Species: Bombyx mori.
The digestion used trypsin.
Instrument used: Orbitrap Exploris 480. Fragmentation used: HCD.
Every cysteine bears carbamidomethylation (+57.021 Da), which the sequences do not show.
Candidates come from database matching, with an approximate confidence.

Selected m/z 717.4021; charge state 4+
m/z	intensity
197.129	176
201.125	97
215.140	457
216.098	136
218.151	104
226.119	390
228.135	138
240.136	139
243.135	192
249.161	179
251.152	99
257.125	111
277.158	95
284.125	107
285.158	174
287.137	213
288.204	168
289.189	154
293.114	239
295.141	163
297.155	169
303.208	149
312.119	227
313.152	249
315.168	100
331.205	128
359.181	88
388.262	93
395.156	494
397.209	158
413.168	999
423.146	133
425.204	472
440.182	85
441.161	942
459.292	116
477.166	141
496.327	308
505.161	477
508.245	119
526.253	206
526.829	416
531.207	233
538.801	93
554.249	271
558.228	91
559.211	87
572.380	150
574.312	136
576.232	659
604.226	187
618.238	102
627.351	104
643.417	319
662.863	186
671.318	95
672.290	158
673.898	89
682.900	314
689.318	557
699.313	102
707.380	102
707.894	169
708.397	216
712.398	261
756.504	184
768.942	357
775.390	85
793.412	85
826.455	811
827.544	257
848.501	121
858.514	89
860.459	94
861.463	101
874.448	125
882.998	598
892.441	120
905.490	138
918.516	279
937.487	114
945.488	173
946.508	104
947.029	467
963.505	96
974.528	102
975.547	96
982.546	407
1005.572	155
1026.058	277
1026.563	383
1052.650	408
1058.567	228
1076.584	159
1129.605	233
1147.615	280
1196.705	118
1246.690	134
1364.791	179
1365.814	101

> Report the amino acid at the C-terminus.
K = lysine.

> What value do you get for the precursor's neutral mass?
A neutral mass of 2865.579 Da follows from (m/z − 1.00728) × 4.

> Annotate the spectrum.
218.151 = y_2; 289.189 = y_3; 388.262 = y_4; 459.292 = y_5; 572.380 = y_6; 643.417 = y_7; 756.504 = y_8; 827.544 = y_9; 1052.650 = y_11; 526.829 = y_11^2; 1196.705 = y_13; 1364.791 = y_15; 682.900 = y_15^2; 243.135 = b_2; 963.505 = b_10; 1076.584 = b_11; 538.801 = b_11^2; 1147.615 = b_12; 574.312 = b_12^2; 1246.690 = b_13; 201.125 = y_2-17; 673.898 = y_15-18^2; 775.390 = b_8-18; 874.448 = b_9-18; 945.488 = b_10-18; 1058.567 = b_11-18; 1129.605 = b_12-18; 707.380 = b_15-18^2; 215.140 = a_2; 216.098 = AGS internal; 226.119 = GAP internal; 228.135 = IGG internal; 240.136 = APA internal; 257.125 = QGA internal; 285.158 = VQG internal; 295.141 = SPQ-18 internal; 297.155 = PQA internal; 313.152 = SPQ internal

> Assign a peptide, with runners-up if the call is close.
{"EIGGDLAHVALAVQGAPAGSPQALALAVAAK": "very strong, 99%"}

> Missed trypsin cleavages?
No missed cleavages.

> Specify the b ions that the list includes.
b2, b10, b11, b12 and b13.

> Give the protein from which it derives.
Ubiquinol-cytochrome c reductase core protein II (100127121, Q2F640), residues 252 to 282.

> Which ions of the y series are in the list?
y2, y3, y4, y5, y6, y7, y8, y9, y11, y13 and y15.